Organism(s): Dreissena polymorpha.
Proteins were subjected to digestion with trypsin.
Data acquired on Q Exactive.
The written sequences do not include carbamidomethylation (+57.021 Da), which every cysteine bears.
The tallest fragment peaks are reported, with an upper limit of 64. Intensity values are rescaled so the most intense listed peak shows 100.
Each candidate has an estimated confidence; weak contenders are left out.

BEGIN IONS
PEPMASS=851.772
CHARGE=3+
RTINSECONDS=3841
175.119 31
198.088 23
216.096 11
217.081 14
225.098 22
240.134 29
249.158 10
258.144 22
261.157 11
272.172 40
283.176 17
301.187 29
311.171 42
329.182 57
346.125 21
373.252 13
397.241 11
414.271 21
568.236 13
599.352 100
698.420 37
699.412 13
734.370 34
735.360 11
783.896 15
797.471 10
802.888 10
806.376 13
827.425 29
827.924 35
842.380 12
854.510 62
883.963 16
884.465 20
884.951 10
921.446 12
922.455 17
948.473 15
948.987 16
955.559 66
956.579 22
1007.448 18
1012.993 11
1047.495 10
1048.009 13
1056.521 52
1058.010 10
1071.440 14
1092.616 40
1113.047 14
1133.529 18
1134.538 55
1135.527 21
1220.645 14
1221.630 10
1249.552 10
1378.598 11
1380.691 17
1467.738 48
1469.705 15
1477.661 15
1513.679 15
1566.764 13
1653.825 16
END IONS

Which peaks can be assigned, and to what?
- 175.119: y1 +R
- 373.252: y3 +VV
- 599.352: y5 +PE
- 698.420: y6 +V
- 854.510: y8 +GV
- 955.559: y9 +T
- 1092.616: y10 +H
- 1380.691: y12 +CQ
- 1467.738: y13 +S
- 734.370: y13 2+
- 783.896: y14 2+ +V
- 1653.825: y15 +S
- 827.425: y15 2+
- 883.963: y16 2+ +L
- 948.473: y17 2+ +E
- 1012.993: y18 2+ +E
- 1056.521: y19 2+ +S
- 1113.047: y20 2+ +I
- 258.144: b3 +IGS
- 329.182: b4 +A
- 1048.009: y19-NH3 2+
- 240.134: b3-H2O
- 311.171: b4-H2O
- 301.187: a4
- 198.088: internal-GSA-H2O
- 216.096: internal-GSA
- 217.081: internal-SE
- 346.125: internal-SEE
- 827.924: y15 2+ isotope
- 884.465: y16 2+ isotope

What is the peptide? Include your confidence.
IGSAISEELSVSCQHTGVVPEVVR
Conf.: 99%
Other contenders: none found